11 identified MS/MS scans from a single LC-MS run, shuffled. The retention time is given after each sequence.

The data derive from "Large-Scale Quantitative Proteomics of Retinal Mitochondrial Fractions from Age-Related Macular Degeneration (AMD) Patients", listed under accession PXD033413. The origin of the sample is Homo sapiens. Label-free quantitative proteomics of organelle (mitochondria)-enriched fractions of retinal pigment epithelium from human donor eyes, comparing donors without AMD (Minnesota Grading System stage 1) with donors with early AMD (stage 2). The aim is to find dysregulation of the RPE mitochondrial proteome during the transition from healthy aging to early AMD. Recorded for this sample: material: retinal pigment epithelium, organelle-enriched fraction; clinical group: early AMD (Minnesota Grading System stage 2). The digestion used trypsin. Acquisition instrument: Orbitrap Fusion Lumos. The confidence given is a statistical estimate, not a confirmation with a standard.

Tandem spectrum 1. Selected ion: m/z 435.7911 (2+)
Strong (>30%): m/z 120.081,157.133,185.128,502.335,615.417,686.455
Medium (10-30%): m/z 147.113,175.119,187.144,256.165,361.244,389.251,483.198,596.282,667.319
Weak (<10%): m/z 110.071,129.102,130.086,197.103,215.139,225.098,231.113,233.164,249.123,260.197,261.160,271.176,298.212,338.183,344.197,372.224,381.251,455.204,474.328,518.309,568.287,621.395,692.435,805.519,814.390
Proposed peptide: ALAILTLR, probability 99%
Fragment assignments: a2+ = 157.13 | y1+ = 175.12 | b2+ = 185.13 | int. LT-CO = 187.14 | int. LT = 215.14 | b3+ = 256.17 | y2-NH3+ = 271.18 | int. LAI = 298.21 | y3-NH3+ = 372.22 | y3+ = 389.25 | y4+ = 502.34 | y5+ = 615.42 | y6+ = 686.46
Likely co-fragmented peptide: EFSHIAFLTIK (3+), giving y1+ = 147.11 | y2+ = 260.20 | y3+ = 361.24 | y4+ = 474.33 | y5+ = 621.40 | y6+ = 692.44 | y7+ = 805.52
RT (min): 89.8

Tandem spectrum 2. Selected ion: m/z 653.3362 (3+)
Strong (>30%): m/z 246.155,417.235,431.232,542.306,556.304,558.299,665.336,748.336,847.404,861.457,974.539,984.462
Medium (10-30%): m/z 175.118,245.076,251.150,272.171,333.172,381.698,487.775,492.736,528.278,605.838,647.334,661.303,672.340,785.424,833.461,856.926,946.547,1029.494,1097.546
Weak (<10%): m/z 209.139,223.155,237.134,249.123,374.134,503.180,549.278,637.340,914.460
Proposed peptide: ERLEHPVLHVSWNDAR, probability 99%
Fragment assignments: y1+ = 175.12 | int. HV-CO = 209.14 | int. LH-CO = 223.16 | int. HV = 237.13 | y2+ = 246.16 | int. LH = 251.15 | b5++ = 333.17 | b6++ = 381.70 | b7++ = 431.23 | b8++ = 487.78 | y8++ = 492.74 | b4+ = 528.28 | y9++ = 549.28 | b9++ = 556.30 | b10++ = 605.84 | a5+ = 637.34 | y11++ = 647.33 | y5+ = 661.30 | b5+ = 665.34 | y6+ = 748.34 | a7+ = 833.46 | y7+ = 847.40 | b14++ = 856.93 | b7+ = 861.46 | a8+ = 946.55 | b8+ = 974.54 | y8+ = 984.46 | y9+ = 1097.55
RT (min): 44.9

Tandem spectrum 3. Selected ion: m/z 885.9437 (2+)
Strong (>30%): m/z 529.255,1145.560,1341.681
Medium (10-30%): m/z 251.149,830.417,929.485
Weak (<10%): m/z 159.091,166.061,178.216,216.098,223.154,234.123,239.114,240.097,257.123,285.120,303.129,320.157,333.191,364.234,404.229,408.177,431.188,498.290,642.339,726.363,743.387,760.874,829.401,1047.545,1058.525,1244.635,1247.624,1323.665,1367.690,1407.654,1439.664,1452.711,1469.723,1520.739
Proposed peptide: LHLC(cam)AETKDDALAWK, probability 99%
Fragment assignments: imm W = 159.09 | a2+ = 223.15 | b2+ = 251.15 | y2+ = 333.19 | b3+ = 364.23 | y3+ = 404.23 | y13++ = 760.87 | y14++ = 829.40 | y9+ = 1047.55 | y11+ = 1247.62 | y12+ = 1407.65 | y13+ = 1520.74
Likely co-fragmented peptide: SSQQPVSEVSTIPC(cam)PR (2+), giving b3+ = 303.13 | b4+ = 431.19 | y4+ = 529.26 | y5+ = 642.34 | y6+ = 743.39 | y7+ = 830.42 | y8+ = 929.49 | y9+ = 1058.53 | y10+ = 1145.56 | y11+ = 1244.64 | y12+ = 1341.68
RT (min): 52.6

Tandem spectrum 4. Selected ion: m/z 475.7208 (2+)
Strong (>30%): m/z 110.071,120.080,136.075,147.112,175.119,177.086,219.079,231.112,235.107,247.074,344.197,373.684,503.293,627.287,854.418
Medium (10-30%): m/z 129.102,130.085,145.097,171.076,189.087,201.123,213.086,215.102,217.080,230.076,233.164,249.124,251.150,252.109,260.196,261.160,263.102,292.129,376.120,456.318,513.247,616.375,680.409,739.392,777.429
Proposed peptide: DFLHNFSA, probability 95%
Fragment assignments: imm H = 110.07 | imm F = 120.08 | y2+ = 177.09 | a2+ = 235.11 | b2+ = 263.10 | b4+ = 513.25 | b5+ = 627.29
RT (min): 84.1

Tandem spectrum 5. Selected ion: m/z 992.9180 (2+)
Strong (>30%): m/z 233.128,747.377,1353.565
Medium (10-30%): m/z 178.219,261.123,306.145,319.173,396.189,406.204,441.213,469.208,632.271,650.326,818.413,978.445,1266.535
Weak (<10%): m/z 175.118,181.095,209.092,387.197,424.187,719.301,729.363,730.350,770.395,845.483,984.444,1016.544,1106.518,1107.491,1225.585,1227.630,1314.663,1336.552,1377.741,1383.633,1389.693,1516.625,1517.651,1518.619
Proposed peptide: (pyro)-QPPYYSC(cam)QC(cam)APPFSGSR, probability 99%
Fragment assignments: y1+ = 175.12 | a2+ = 181.10 | b2+ = 209.09 | int. PY-CO = 233.13 | int. PY = 261.12 | b3+ = 306.15 | y3+ = 319.17 | y4+ = 406.20 | int. PYY = 424.19 | a4+ = 441.21 | b4+ = 469.21 | b5+ = 632.27 | y6+ = 650.33 | b6+ = 719.30 | y7-H2O+ = 729.36 | y7-NH3+ = 730.35 | y7+ = 747.38 | y8+ = 818.41 | y9+ = 978.45 | y11+ = 1266.54 | y12+ = 1353.57 | y13+ = 1516.63
RT (min): 81.1

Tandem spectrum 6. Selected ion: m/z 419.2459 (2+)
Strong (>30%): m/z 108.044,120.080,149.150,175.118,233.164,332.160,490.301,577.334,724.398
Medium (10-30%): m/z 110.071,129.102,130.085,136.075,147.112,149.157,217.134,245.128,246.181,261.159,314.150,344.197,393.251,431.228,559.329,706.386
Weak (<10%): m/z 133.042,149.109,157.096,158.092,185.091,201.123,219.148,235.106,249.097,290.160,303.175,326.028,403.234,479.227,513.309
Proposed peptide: LFSPFVK, probability 99%
Fragment assignments: imm F = 120.08 | y1-H2O+ = 129.10 | y1-NH3+ = 130.09 | y1+ = 147.11 | int. SP-CO = 157.10 | int. SP = 185.09 | int. PF-CO = 217.13 | a2+ = 233.16 | int. FS = 235.11 | int. PF = 245.13 | y2+ = 246.18 | b2+ = 261.16 | int. FSP-H2O = 314.15 | int. FSP = 332.16 | int. PFV = 344.20 | y3+ = 393.25 | int. SPFV = 431.23 | int. FSPF = 479.23 | y4+ = 490.30 | y5-H2O+ = 559.33 | y5+ = 577.33 | y6-H2O+ = 706.39 | y6+ = 724.40
RT (min): 73.6

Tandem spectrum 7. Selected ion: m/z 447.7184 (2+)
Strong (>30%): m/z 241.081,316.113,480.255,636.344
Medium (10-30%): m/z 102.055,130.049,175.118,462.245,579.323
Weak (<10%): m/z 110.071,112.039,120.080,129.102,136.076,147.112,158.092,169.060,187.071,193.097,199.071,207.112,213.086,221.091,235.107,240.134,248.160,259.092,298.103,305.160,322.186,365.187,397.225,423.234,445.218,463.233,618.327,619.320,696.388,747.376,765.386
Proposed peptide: (ac)-SEGVGTFR, probability 99%
Fragment assignments: a1+ = 102.06 | imm F = 120.08 | b1+ = 130.05 | y1-NH3+ = 158.09 | int. EG-H2O = 169.06 | y1+ = 175.12 | int. EG = 187.07 | b2-H2O+ = 241.08 | b2+ = 259.09 | b3-H2O+ = 298.10 | y2-NH3+ = 305.16 | b3+ = 316.11 | y2+ = 322.19 | y3+ = 423.23 | y4-H2O+ = 462.25 | y4-NH3+ = 463.23 | y4+ = 480.26 | y5+ = 579.32 | y6-NH3+ = 619.32 | y6+ = 636.34 | y7-H2O+ = 747.38 | y7+ = 765.39
RT (min): 46.2

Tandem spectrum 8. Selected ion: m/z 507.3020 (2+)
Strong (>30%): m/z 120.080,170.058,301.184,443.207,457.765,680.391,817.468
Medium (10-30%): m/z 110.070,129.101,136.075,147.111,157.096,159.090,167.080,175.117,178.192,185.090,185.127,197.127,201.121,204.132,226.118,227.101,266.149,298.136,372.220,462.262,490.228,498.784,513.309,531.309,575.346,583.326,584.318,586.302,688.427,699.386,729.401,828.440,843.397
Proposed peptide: VPEIISSIR, probability 99%
Fragment assignments: y1+ = 175.12 | b2+ = 197.13 | y8++ = 457.77 | y4+ = 462.26 | p-NH3++ = 498.78 | y5+ = 575.35 | y6+ = 688.43 | y7+ = 817.47
RT (min): 67.3

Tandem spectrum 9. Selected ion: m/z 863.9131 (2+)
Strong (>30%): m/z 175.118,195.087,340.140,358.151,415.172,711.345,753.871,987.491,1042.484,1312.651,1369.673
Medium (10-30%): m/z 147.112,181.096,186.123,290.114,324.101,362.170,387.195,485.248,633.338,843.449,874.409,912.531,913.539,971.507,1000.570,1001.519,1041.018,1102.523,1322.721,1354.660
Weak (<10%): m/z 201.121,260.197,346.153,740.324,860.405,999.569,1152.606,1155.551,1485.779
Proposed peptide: GYHGPLDLYPEFYR, probability 99%
Fragment assignments: y1+ = 175.12 | int. HG = 195.09 | b3-H2O+ = 340.14 | b3+ = 358.15 | b4+ = 415.17 | y3+ = 485.25 | y5+ = 711.35 | y12++ = 753.87 | y6+ = 874.41 | y7+ = 987.49 | y8+ = 1102.52 | y10+ = 1312.65 | y11+ = 1369.67
RT (min): 95.3

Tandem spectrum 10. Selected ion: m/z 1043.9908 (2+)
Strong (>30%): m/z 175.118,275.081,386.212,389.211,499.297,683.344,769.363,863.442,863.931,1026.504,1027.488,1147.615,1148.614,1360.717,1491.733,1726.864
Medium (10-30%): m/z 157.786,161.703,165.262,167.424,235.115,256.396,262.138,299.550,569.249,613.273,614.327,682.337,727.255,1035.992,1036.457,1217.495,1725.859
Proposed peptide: NC(cam)SPHMNVYLKEDIPNR, probability 99%
Fragment assignments: y1+ = 175.12 | b2+ = 275.08 | y3+ = 386.21 | y4+ = 499.30 | y5+ = 614.33 | b6+ = 727.26 | y14++ = 863.44 | y9+ = 1147.62 | y9+ 13C = 1148.61 | y11+ = 1360.72 | y12+ = 1491.73 | y14+ = 1725.86 | y14+ 13C = 1726.86
RT (min): 44.8

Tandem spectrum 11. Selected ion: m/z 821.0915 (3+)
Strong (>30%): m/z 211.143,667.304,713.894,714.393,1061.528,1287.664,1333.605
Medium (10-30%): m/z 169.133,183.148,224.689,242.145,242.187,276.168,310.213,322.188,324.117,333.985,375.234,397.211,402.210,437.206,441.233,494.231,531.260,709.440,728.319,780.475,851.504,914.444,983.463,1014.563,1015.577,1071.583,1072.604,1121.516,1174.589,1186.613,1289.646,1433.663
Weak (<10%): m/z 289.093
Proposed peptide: KLQQQC(cam)QFITDGYAAHLAQLK, probability 99%
Fragment assignments: b2+ = 242.19 | int. AHL = 322.19 | b8++ = 531.26 | y6+ = 709.44 | y7+ = 780.48 | y8+ = 851.50 | b7+ = 914.44 | y9+ = 1014.56 | b8+ = 1061.53 | y10+ = 1071.58 | b9+ = 1174.59 | y11+ = 1186.61 | y12+ = 1287.66
Likely co-fragmented peptide: IPVPDQC(cam)TIEDTVR (2+), giving b2+ = 211.14 | b3+ = 310.21 | y3+ = 375.23 | y9+ = 1121.52 | y11+ = 1333.61
RT (min): 72.7